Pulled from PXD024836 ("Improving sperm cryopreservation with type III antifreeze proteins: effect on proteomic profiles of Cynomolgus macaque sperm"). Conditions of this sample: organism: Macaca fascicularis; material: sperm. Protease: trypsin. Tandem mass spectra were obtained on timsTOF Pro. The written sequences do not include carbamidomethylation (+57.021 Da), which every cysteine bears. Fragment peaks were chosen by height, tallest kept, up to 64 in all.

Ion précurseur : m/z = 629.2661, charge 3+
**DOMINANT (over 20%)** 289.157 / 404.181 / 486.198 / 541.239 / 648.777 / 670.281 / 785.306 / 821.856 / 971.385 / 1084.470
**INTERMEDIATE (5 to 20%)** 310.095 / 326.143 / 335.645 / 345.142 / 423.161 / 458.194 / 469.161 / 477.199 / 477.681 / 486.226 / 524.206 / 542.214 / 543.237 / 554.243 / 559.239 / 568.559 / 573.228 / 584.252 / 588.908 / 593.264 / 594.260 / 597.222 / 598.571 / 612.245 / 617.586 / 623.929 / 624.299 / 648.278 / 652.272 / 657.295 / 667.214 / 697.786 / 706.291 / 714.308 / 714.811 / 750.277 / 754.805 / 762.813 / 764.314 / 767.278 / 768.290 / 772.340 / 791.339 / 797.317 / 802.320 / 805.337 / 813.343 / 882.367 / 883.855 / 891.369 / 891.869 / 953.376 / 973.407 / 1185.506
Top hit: NETNNQTIWDEHDNR
Conf.: confident, 99%
Also possible: none found
Modified residues: none; Formula: C76H112N26O31; Mass error: -11.8 ppm; Bond coverage: 12 of 14; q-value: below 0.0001; Observed mass: 1884.776 Da
Fragment assignments: 289.16 (y2) | 404.18 (y3) | 541.24 (y4) | 670.28 (y5) | 335.65 (y5++) | 785.31 (y6) | 971.39 (y7) | 486.20 (y7++) | 1084.47 (y8) | 1185.51 (y9) | 593.26 (y9++) | 657.30 (y10++) | 714.31 (y11++) | 821.86 (y13++) | 345.14 (b3) | 573.23 (b5) | 802.32 (b7) | 524.21 (y4-NH3) | 652.27 (y5-H2O) | 768.29 (y6-NH3) | 953.38 (y7-H2O) | 477.20 (y7-H2O++) | 477.68 (y7-NH3++) | 584.25 (y9-H2O++) | 648.28 (y10-H2O++) | 648.78 (y10-NH3++) | 762.81 (y12-NH3++) | 813.34 (y13-NH3++) | 458.19 (internal-TNNQ) | 714.81 (y11++ 13C)